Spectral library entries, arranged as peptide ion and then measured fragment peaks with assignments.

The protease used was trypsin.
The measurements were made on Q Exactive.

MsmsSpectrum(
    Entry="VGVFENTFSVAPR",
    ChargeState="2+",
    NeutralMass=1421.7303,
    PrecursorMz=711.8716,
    peak_list={
    693.430: 100,
    891.463: (41, "y8"),
    127.039: 38,
    109.029: 37,
    1020.506: (34, "y9"),
    120.081: (31, "imm. F"),
    695.422: 28,
    702.938: 27,
    1167.568: (26, "y10"),
    205.070: 24,
    529.309: (24, "y5"),
    676.376: (21, "y6"),
    221.128: 20,
    272.171: (19, "y2"),
    626.390: 18,
    187.059: 17,
    169.049: 16,
    249.122: 10,
    777.425: (10, "y7"),
    343.208: (10, "y3"),
    256.166: (10, "b3"),
    277.117: 9,
    610.378: 9,
    154.086: 9,
    627.383: 8,
    609.377: 8,
    157.097: (8, "b2"),
    1180.555: 8,
    703.933: 8,
    442.277: (7, "y4"),
    247.142: 7,
    129.102: (7, "a2"),
    608.377: 7,
    229.069: 7,
    145.049: 6,
    185.163: 6,
    268.169: 6,
    195.114: 6,
    110.071: 6,
    175.118: (6, "y1")
}
)
Confidence: 0.99

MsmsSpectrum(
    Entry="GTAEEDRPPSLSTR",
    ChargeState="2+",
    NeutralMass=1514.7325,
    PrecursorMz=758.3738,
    peak_list={
    276.167: (100, "y2"),
    457.265: (76, "y8 2+"),
    175.119: (29, "y1"),
    749.369: (27, "parent-H2O 2+"),
    514.779: (20, "y9 2+"),
    584.307: 16,
    579.301: (14, "y10 2+"),
    212.103: (13, "b3-H2O"),
    736.361: 12,
    740.393: (11, "y7-NH3"),
    259.140: (9, "y2-NH3"),
    1140.563: (8, "y10-NH3"),
    326.171: 8,
    158.092: (8, "y1-NH3"),
    660.367: (7, "y6"),
    201.087: (7, "internal-AE"),
    1011.522: (6, "y9-NH3"),
    601.333: 6,
    739.411: (6, "y7-H2O"),
    379.215: (5, "y7 2+"),
    740.863: 5,
    896.495: (5, "y8-NH3"),
    731.338: 5,
    1269.625: 5,
    760.337: 5,
    1313.640: (5, "a13"),
    718.843: 5,
    1341.643: (4, "b13"),
    448.754: (4, "y8-NH3 2+"),
    743.367: 4,
    1125.555: 4,
    346.173: (3, "y3-NH3"),
    363.200: (3, "y3"),
    255.109: 3,
    741.378: 3,
    159.077: (3, "b2"),
    374.168: 3,
    173.092: (3, "internal-TA"),
    541.300: 3,
    723.356: 3
}
)
Confidence: 0.99